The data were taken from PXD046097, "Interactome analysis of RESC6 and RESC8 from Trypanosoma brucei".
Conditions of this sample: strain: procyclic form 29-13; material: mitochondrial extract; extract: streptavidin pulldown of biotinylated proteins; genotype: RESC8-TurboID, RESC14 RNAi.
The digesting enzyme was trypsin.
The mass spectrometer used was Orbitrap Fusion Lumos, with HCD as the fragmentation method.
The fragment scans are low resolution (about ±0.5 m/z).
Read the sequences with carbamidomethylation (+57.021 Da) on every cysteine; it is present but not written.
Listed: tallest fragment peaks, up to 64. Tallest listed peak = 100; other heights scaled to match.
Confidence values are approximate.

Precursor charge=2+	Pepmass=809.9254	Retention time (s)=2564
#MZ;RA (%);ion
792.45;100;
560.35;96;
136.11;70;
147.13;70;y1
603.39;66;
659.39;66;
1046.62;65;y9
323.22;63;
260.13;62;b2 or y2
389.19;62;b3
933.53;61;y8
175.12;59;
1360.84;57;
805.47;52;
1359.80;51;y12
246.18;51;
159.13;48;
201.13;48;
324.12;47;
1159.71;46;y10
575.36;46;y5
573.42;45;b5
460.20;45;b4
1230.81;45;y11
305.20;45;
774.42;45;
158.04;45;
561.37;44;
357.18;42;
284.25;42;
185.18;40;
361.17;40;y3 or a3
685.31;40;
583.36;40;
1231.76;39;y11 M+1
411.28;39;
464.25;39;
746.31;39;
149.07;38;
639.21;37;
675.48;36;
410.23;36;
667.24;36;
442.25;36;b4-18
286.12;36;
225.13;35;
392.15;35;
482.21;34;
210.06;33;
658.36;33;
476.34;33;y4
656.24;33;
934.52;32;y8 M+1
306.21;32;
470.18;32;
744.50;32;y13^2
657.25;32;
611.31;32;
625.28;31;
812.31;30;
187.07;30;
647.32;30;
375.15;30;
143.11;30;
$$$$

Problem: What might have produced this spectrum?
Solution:
#1 MKEALLNEDVDTIK 99%

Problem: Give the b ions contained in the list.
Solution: b3, b4 and b5.

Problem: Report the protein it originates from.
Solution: Uncharacterized protein (Tb09.211.0690, Q38E88), residues 227 to 240.

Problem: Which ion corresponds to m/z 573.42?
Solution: m/z: 573.42 | Ion: b5 | Description: the first 5 residues (MKEAL), charge 1+

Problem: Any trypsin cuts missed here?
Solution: Yes; the enzyme missed 1, after K2.